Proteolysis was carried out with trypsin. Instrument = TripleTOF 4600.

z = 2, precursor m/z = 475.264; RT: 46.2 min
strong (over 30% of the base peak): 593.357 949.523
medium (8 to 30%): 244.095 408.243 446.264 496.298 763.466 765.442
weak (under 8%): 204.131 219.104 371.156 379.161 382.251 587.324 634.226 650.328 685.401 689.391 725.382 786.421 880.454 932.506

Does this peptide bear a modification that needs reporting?
No modifications to list.

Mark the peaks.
{"y4": 496.298, "y5": 593.357, "y7": 763.466, "b3": 244.095, "y3-NH3": 408.243, "precursor": 949.523}

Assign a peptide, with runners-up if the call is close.
DAGLPAHLR
Posterior probability: 99%

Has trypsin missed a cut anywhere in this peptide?
None were missed.

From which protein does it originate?
Mitochondrial ribosomal protein S30 (XELAEV_18008314mg, A0A974E3X8), residues 37 to 45 (other genes whose proteins hold it: 4).

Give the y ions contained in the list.
y4, y5 and y7.

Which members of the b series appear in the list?
b3.